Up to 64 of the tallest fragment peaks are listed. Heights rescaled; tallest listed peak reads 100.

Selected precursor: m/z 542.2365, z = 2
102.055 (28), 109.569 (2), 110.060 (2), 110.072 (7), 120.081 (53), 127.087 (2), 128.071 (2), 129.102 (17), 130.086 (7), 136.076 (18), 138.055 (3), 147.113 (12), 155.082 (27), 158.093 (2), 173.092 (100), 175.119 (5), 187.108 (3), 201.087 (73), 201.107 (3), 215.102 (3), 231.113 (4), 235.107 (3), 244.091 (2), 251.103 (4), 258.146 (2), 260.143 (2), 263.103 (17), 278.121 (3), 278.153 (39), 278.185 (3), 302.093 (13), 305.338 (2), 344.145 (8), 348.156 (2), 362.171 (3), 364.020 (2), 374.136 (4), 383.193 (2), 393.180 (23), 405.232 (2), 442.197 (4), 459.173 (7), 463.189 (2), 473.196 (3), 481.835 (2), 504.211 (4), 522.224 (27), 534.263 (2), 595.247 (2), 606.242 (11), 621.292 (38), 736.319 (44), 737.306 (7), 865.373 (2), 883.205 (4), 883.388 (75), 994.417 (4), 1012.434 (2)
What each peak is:
- 102.055: imm(E)
- 120.081: imm(F)
- 129.102: y1-H2O
- 130.086: y1-NH3
- 147.113: y1
- 173.092: a2
- 187.108: DV-CO internal
- 201.087: b2
- 215.102: DV internal
- 235.107: FD-CO internal
- 260.143: y2-H2O
- 263.103: FD internal
- 278.153: y2
- 344.145: DVE internal
- 348.156: b3
- 362.171: FDV internal
- 393.180: y3
- 442.197: y7^2+
- 459.173: DVED internal
- 504.211: y4-H2O
- 522.224: y4
- 621.292: y5
- 736.319: y6
- 865.373: y7-H2O
- 883.388: y7
- 994.417: y8-H2O
- 1012.434: y8
Sequence: AEFDVEDMK
Posterior probability: 99%
Modifications: none
Theoretical neutral mass: 1082.4590 Da
Mass error: -0.5 ppm
Intensity explained: 80%
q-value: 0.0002
Measured neutral mass: 1082.458 Da
Residues the ladder does not order: none

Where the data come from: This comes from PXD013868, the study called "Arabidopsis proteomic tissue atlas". Source organism: Arabidopsis thaliana. Experimental condition: strain: Columbia-0; genotype: wild type. The enzyme used for digestion was trypsin. The instrument in this experiment was Q Exactive HF; ions were fragmented by HCD.